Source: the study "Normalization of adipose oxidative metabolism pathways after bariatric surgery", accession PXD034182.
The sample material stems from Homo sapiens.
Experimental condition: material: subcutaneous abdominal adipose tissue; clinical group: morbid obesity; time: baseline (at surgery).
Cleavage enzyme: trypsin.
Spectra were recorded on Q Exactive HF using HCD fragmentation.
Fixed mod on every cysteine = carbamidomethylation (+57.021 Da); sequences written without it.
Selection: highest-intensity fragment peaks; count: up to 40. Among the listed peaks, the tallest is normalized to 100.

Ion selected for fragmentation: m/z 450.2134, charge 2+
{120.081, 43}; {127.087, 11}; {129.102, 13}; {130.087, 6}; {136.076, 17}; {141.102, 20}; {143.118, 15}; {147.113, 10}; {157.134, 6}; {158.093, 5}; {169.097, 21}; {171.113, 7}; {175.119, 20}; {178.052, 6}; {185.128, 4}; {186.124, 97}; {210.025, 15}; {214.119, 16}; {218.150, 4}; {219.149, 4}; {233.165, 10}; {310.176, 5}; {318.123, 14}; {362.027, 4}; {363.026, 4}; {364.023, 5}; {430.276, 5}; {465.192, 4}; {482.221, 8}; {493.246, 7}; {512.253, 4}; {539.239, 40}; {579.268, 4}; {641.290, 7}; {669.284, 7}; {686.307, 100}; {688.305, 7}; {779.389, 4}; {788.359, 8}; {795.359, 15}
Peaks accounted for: 175.119 -> y1+ +R, 482.221 -> y3+ +FC, 539.239 -> y4+ +G, 686.307 -> y5+ +F, 214.119 -> b2+ +NV, 158.093 -> y1-NH3+, 318.123 -> y2-NH3+, 465.192 -> y3-NH3+, 669.284 -> y5-NH3+, 186.124 -> a2+, 120.081 -> imm. F
Rank 1: NVFGFCR [95%]
Chemical formula: C40H58N12O10S
Calculated mass: 898.4120 Da
Intensity explained: 59%
Bonds covered: 4 of 6
Taxon: Homo sapiens
Precursor neutral mass: 898.412 Da
Peptide ends: one end was not made by the enzyme
Order not fixed by the main ion series: N1-V2, F5-C6